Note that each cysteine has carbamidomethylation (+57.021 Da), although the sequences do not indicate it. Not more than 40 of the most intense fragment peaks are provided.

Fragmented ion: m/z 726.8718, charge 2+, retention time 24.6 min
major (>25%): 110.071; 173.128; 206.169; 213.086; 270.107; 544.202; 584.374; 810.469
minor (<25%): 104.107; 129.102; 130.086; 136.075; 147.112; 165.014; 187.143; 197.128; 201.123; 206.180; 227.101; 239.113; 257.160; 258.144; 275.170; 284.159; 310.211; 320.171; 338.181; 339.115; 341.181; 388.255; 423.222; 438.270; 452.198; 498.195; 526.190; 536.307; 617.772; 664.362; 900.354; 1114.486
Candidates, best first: {"[Gln->pyro-Glu]-QYGPDVPEPVLQK": 0.99}
Chemical formula: C67H101N15O21
Calculated mass: 1451.7296 Da
Backbone bonds with an ion: 6 of 12
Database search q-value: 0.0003
Protein: von Willebrand factor A domain-containing protein 8 (Vwa8, Q8CC88)
Residues: 941-953
Protein's organism: Mus musculus
Measured neutral mass: 1451.729 Da
Residues whose order the peaks leave open: Q1-D5, P7-E8, P9-V10
Fragment matches: [(270.107, "int(GPD)"), (810.469, "y7+"), (584.374, "y5+"), (544.202, "b5+"), (129.102, "y1-H2O+"), (147.112, "y1+"), (388.255, "y3+"), (275.170, "y2+"), (136.075, "immonium Y"), (258.144, "y2-NH3+"), (423.222, "int(VPEP)"), (130.086, "y1-NH3+"), (536.307, "int(PEPVL)"), (438.270, "int(PVLQ)"), (257.160, "y2-H2O+"), (664.362, "int(PEPVLQ)"), (310.211, "int(PVL)"), (526.190, "b5-H2O+")]

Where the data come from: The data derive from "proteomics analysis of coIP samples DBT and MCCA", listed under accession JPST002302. Sample: Mus musculus. The sample: treatment: anti-DBT antibody pull-down. The protein sample was treated with trypsin for digestion. Which instrument and fragmentation? Q Exactive and HCD.